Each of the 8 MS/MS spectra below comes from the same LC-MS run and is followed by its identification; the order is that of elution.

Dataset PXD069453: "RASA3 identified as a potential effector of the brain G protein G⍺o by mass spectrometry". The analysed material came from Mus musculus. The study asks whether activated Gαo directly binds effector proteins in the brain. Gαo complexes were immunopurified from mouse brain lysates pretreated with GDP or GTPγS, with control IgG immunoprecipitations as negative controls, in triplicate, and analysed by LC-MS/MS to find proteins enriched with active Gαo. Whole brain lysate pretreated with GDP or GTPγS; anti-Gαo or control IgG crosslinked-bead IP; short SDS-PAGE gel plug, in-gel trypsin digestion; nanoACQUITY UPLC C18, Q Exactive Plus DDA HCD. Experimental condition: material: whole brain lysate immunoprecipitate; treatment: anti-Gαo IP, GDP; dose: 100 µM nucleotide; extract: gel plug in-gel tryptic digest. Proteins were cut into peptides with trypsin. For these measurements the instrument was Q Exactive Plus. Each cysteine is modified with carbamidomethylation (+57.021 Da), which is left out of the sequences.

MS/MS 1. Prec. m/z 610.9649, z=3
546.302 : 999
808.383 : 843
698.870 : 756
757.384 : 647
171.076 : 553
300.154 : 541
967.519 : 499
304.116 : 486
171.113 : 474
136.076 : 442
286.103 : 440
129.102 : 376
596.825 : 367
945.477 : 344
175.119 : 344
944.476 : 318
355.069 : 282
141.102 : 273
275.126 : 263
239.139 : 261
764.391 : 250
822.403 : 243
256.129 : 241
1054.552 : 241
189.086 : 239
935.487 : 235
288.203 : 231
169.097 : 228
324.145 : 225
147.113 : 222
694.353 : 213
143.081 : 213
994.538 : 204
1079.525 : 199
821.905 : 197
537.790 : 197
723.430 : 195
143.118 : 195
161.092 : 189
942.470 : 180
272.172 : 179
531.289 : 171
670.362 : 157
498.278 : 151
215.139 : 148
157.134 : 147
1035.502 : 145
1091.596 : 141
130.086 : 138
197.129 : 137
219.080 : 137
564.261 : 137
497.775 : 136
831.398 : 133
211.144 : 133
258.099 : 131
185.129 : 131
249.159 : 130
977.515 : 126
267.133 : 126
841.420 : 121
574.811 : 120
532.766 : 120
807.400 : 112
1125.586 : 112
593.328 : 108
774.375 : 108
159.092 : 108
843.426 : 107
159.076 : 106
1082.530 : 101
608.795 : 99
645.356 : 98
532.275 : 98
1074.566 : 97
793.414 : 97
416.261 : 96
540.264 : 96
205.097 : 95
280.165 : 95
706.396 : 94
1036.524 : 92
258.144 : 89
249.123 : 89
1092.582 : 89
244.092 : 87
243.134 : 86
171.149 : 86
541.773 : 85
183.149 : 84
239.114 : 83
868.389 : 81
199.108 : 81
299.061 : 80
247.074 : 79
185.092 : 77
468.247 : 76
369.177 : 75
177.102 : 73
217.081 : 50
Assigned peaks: 546.302 y10^2 | 698.870 y13^2 | 171.076 b2-H2O | 304.116 b3 | 286.103 b3-H2O | 596.825 y11^2 | 175.119 y1 | 764.391 y14^2 | 822.403 y15^2 iso1 | 189.086 b2 | 994.538 y9 | 821.905 y15^2 | 537.790 y10-NH3^2 | 723.430 y6 | 161.092 a2 | 272.172 y2 | 670.362 y12^2 | 498.278 y9^2 iso1 | 1091.596 y10 | 497.775 y9^2 | 977.515 y9-NH3 | 1074.566 y10-NH3 | 706.396 y6-NH3 | 369.177 internal PPSS
Candidate: STDMGFTPPSSPPTRPR (0.99)

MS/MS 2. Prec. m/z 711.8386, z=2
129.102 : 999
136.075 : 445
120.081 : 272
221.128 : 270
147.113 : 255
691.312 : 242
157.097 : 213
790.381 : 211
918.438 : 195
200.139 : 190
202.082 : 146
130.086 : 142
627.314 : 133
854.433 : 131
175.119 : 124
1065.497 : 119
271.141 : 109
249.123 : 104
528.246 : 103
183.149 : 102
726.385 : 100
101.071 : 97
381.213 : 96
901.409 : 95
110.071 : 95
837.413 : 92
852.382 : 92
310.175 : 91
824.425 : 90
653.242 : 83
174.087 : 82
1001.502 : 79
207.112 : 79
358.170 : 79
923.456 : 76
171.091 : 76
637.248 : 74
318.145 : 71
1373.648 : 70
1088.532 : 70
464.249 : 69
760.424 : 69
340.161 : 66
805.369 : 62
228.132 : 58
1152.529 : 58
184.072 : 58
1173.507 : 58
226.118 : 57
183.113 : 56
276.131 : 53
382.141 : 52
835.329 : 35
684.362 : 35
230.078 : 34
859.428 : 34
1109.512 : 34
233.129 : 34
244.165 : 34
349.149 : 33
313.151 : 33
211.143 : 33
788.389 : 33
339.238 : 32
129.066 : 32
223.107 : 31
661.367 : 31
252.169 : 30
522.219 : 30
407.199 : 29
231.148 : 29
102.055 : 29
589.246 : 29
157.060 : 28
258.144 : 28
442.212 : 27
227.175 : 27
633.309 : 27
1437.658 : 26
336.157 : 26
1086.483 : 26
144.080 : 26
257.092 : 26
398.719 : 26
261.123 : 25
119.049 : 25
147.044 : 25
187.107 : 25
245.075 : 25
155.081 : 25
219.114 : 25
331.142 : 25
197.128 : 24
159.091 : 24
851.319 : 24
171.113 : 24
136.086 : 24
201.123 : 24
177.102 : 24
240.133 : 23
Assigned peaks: 129.102 a2 | 136.075 immonium Y | 120.081 immonium F | 147.113 y1 | 691.312 y5 | 157.097 b2 | 790.381 y6 | 918.438 y7 | 200.139 internal QV-CO | 202.082 internal NS | 130.086 y1-NH3 | 627.314 y5-CH4SO | 854.433 y7-CH4SO | 1065.497 y8 | 271.141 b3 | 528.246 y4 | 726.385 y6-CH4SO | 101.071 immonium Q | 381.213 y3 | 901.409 y7-NH3 | 310.175 y2 | 174.087 internal NS-CO | 1001.502 y8-CH4SO | 358.170 b4 | 1088.532 y9-CH4SO | 464.249 y4-CH4SO | 340.161 b4-H2O | 228.132 internal QV | 1152.529 y9 | 184.072 internal NS-H2O | 276.131 internal FQ | 382.141 internal YM[+15.9949]A | 349.149 internal NSF | 633.309 b6 | 331.142 internal NSF-H2O
Candidate: GVNSFQVYM[+15.9949]AYK (0.99)

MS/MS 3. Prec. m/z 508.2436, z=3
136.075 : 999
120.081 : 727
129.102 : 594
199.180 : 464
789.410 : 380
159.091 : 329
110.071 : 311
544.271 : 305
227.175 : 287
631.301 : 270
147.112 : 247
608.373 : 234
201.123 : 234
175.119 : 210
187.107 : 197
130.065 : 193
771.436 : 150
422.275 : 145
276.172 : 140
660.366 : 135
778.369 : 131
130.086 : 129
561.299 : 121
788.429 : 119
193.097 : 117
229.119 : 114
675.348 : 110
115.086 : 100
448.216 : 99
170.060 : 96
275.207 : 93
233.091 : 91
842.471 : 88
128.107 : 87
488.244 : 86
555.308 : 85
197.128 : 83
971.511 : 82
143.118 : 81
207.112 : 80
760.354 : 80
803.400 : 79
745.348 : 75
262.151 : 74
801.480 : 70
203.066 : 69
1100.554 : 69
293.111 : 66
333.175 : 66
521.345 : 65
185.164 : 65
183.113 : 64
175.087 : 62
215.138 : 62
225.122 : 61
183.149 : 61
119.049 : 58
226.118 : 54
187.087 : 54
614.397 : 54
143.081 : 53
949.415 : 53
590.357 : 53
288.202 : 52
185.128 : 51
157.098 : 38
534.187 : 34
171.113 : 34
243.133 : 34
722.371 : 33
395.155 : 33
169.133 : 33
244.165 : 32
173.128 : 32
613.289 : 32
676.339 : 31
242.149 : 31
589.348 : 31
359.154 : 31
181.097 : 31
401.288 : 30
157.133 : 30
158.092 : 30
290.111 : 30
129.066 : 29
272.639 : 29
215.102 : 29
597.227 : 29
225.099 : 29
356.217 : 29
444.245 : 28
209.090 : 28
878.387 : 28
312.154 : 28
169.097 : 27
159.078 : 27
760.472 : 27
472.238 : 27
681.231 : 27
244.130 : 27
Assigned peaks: 120.081 immonium F | 129.102 y1-H2O | 159.091 immonium W | 544.271 y5 | 631.301 y6 | 147.112 y1 | 778.369 y7 | 130.086 y1-NH3 | 760.354 y7-H2O | 745.348 b6 | 333.175 y3 | 226.118 b2-H2O | 613.289 y6-H2O | 359.154 b3 | 272.639 y5^2 | 444.245 a4 | 472.238 b4 | 244.130 b2
Candidate: DKDISWFSPNGEK (0.99)

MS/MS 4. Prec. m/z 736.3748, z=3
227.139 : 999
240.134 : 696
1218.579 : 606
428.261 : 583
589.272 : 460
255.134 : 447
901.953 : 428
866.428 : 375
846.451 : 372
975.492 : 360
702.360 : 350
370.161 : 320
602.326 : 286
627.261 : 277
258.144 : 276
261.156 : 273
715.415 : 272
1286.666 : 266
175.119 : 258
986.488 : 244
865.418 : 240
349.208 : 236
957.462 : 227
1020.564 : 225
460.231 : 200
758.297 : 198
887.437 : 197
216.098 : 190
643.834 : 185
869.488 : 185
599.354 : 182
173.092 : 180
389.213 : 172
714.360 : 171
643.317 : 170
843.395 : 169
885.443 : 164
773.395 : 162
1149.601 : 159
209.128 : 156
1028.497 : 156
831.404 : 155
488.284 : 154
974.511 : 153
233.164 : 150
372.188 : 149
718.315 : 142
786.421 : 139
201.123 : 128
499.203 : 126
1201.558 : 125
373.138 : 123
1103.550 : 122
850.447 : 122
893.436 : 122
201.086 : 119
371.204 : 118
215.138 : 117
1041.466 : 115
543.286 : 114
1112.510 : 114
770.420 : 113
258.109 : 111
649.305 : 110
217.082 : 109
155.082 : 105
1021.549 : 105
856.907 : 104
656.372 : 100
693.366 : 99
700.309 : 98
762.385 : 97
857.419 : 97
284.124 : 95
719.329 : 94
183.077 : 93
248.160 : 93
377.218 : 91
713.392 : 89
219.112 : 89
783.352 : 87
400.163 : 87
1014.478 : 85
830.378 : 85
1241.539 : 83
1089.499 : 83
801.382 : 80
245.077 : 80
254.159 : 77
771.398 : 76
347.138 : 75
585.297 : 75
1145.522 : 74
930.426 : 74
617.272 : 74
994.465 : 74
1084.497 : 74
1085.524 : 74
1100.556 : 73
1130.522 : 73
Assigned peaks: 240.134 b3-H2O | 901.953 y16^2 | 866.428 y15^2 | 975.492 y17^2 | 258.144 b3 | 1286.666 y11 | 349.208 y3 | 1020.564 y9 | 643.834 y11^2 | 599.354 y5 | 1149.601 y10 | 786.421 y14^2 | 850.447 y7 | 893.436 y16-NH3^2 | 693.366 y12^2 | 857.419 y15-H2O^2 | 248.160 y2 | 713.392 y6 | 347.138 internal CSV
Candidate: GSLFACSVVHEGLHNHLTTK (0.99)

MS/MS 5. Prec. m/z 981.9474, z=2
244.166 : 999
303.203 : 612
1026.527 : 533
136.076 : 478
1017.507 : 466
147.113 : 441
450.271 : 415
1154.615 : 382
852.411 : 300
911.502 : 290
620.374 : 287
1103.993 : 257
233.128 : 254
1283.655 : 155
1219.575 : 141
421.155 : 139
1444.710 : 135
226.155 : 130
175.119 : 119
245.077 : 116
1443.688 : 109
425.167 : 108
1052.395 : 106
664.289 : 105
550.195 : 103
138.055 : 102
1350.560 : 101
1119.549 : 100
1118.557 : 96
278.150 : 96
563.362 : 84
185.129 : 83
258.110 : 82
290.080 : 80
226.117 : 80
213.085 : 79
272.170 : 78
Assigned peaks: 303.203 y3 | 1026.527 y9 | 136.076 immonium Y | 147.113 y1 | 450.271 y4 | 1154.615 y10 | 852.411 y14^2 | 911.502 y8 | 620.374 y6 | 1283.655 y11 | 421.155 internal PYC | 1443.688 y12 | 1052.395 b9 | 550.195 internal PYCE | 563.362 y5 | 290.080 internal CE
Candidate: DGSPYCEKDYQGLFGVK (0.99)

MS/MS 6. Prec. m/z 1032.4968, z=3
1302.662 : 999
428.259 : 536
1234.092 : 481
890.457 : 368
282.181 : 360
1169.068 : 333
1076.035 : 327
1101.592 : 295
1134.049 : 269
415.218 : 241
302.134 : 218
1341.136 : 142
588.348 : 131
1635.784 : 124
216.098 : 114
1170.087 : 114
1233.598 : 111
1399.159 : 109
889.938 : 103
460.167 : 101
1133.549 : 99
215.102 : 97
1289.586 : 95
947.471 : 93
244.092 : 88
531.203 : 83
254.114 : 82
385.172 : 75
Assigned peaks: 282.181 b3-H2O | 1169.068 y22^2 | 1076.035 y20^2 | 1101.592 y10 | 415.218 b4 | 302.134 internal SVD | 1341.136 y25^2 | 588.348 y5 | 1233.598 y23^2 | 460.167 internal DSQE | 1133.549 y21^2 | 1289.586 b25-NH3^2 | 947.471 y17^2
Candidate: LSVDSQEADSGLDSGTERFPSISESLVNR (0.90)

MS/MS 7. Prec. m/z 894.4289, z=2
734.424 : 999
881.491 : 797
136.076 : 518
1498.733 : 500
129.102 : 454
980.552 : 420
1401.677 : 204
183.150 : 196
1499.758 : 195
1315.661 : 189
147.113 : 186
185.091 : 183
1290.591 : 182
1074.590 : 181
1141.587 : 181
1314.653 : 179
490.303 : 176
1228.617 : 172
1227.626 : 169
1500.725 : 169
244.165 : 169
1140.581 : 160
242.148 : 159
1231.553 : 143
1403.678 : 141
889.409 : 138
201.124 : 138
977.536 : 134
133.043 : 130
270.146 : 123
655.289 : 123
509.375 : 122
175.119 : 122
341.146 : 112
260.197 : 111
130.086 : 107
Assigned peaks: 734.424 y6 | 881.491 y7 | 1498.733 y13 | 980.552 y8 | 1401.677 y12 | 1315.661 y11 iso1 | 185.091 internal PS | 1141.587 y9 iso1 | 1314.653 y11 | 1227.626 y10 | 1140.581 y9 | 133.043 immonium C(cam) | 175.119 y1
Candidate: SAMPSSSCVFPTFTLR (0.99)

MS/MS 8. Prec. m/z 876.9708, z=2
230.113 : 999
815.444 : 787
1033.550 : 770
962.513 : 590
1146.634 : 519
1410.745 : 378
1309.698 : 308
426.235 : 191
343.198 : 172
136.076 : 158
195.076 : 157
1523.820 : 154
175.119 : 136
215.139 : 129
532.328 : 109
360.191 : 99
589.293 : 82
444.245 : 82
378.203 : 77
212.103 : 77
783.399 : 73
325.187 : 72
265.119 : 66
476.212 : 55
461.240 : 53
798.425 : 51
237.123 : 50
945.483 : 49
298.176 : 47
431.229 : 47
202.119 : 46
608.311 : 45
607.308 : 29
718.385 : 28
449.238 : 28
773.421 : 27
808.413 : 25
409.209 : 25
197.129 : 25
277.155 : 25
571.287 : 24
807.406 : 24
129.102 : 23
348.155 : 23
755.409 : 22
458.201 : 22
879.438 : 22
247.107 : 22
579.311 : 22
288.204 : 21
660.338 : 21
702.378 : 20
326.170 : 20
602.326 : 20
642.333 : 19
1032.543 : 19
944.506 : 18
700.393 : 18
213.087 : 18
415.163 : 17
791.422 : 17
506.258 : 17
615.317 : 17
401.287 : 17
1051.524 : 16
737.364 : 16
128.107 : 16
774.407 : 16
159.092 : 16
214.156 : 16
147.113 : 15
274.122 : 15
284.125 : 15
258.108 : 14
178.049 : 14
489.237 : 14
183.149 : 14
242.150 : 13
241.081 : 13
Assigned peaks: 230.113 b2 | 815.444 y7 | 1033.550 y9 | 962.513 y8 | 1146.634 y10 | 1410.745 y12 | 1309.698 y11 | 426.235 b4-H2O | 343.198 b3 | 136.076 immonium Y | 1523.820 y13 | 175.119 y1 | 215.139 internal IT | 532.328 y4 | 360.191 internal ITY-H2O | 589.293 b5-H2O | 444.245 b4 | 378.203 internal ITY | 212.103 b2-H2O | 325.187 b3-H2O | 265.119 internal TY | 798.425 y7-NH3 | 237.123 internal TY-CO | 945.483 y8-NH3 | 202.119 a2 | 607.308 b5 | 718.385 y6 | 449.238 internal TYLA | 773.421 b7-H2O | 197.129 internal IT-H2O | 277.155 internal YL | 247.107 internal TY-H2O | 579.311 a5 | 288.204 y2 | 702.378 b6-H2O | 326.170 b3-NH3 | 944.506 y8-H2O | 213.087 b2-NH3 | 415.163 internal PGEM | 506.258 internal QITY | 401.287 y3 | 774.407 b7-NH3 | 214.156 internal QI-CO | 284.125 internal PGE | 242.150 internal QI
Candidate: TQITYLAFPGEMLLR (0.99)